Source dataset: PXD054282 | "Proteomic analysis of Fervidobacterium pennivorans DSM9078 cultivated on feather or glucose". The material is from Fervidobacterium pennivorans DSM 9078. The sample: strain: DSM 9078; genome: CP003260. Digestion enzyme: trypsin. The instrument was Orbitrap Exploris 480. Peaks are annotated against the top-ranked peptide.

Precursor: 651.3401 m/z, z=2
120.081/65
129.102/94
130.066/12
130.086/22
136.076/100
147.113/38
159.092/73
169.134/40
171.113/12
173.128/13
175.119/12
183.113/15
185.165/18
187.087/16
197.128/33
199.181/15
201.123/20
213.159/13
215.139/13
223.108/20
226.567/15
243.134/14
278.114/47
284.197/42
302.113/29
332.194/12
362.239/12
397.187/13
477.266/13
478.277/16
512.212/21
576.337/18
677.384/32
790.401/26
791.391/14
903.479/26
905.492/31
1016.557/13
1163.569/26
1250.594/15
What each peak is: y1-H2O at 129.102, W immonium at 159.092, y1 at 147.113, y6 at 677.384, y8 at 905.492, y1-NH3 at 130.086, b4 at 512.212, y5 at 576.337, a2 at 183.113, b3 at 397.187, y4 at 477.266, y3 at 362.239
Likeliest peptide: (pyro)-QVWDLTVDKSK
How sure: very strong, 99%
Next best: none in contention
Formula: C59H92N14O19
Explained intensity: 35%
Protein: NADH:ubiquinone oxidoreductase, NADH-binding (51 kD) subunit (Ferpe_1116, H9UCH4)
Position in protein: 85-95
Taxon: Fervidobacterium pennivorans
Likely co-fragmented peptide: LGLLIEETVNAK, charge 2, m/z 650.38; its peaks: b2 at 171.113, b3 at 284.197, y3 at 332.194, y8 at 903.479, y9 at 1016.557